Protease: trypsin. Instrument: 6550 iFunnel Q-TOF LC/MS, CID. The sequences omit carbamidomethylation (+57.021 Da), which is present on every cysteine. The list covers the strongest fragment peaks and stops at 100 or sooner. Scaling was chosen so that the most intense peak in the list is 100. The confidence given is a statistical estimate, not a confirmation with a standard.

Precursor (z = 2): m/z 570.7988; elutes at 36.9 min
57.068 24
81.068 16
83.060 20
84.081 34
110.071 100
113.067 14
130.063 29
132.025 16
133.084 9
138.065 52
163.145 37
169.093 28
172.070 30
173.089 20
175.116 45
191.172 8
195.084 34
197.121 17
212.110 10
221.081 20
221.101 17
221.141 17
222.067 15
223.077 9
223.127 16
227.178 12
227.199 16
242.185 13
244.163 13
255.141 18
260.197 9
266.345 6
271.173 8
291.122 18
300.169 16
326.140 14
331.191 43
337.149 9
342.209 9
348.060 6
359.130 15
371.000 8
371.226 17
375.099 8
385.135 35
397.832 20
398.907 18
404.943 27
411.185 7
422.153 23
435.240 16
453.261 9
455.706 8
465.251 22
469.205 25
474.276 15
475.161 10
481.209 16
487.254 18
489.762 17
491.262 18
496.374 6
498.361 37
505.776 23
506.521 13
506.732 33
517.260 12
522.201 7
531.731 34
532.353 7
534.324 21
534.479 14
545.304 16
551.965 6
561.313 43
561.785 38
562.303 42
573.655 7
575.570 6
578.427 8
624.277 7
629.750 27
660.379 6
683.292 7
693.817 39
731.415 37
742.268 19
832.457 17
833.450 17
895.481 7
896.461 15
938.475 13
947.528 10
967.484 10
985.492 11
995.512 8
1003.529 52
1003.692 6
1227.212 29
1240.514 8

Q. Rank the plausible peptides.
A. HGNTAVSWIR
Posterior probability: 99%

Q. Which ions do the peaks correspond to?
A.
175.116: y1
474.276: y3
561.313: y4
660.379: y5
731.415: y6
832.457: y7
1003.529: y9
195.084: b2
481.209: b5
271.173: y2-NH3
465.251: y8-NH3 2+
985.492: y9-H2O
291.122: b3-H2O
561.785: p-H2O 2+
110.071: imm(H)